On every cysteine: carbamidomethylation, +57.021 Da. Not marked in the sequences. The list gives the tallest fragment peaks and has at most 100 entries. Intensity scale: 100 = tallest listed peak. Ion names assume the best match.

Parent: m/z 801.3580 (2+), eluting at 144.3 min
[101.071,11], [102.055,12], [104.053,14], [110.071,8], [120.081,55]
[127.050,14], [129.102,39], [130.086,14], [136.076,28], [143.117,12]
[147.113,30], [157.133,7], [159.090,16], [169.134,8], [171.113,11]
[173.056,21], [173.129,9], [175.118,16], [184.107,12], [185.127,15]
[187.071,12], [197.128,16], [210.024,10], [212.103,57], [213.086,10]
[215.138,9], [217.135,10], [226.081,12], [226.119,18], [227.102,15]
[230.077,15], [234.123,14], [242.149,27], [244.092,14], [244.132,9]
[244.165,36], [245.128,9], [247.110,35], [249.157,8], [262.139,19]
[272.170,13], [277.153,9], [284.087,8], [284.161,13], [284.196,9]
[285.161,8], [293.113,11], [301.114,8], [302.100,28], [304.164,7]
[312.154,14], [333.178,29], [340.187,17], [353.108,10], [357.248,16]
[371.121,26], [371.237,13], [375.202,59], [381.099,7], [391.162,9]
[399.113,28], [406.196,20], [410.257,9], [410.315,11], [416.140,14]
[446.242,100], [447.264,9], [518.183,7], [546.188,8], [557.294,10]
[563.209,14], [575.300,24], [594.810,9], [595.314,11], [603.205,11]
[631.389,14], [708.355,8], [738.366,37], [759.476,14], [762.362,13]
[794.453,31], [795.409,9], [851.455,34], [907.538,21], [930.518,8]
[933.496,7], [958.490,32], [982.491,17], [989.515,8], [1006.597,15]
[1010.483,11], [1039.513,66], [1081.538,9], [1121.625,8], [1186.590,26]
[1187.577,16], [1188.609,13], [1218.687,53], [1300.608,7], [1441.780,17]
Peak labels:
147.113  y1
262.139  y2
333.178  y3
575.300  y5
738.366  y6
851.455  y7
982.491  y8
1039.513  y9
1186.590  y10
173.056  b2
302.100  b3
416.140  b4
563.209  b5
129.102  y1-H2O
130.086  y1-NH3
244.132  y2-H2O
557.294  y5-H2O
284.087  b3-H2O
399.113  b4-NH3
546.188  b5-NH3
603.205  b6-NH3
301.114  int GEN
391.162  int ENF
406.196  int LYE
102.055  imm. E
104.053  imm. M
120.081  imm. F
136.076  imm. Y
Peptide candidates:
- N(+0.98)GENFGMLYELADK (probable, 95%)
Mods: deamidation on N1 | Formula: C70H104N16O25S | Monoisotopic mass: 1600.7079 Da | Share of listed intensity explained: 35% | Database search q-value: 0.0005 | Observed mass: 1600.701 Da | Order not fixed by the main ion series: N1-G2, E10-L11

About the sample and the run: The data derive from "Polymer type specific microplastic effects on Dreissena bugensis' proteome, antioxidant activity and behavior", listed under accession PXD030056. Source organism: Dreissena rostriformis bugensis. Sample details: material: digestive gland. Protein digestion was performed with trypsin. Source instrument: Q Exactive HF-X.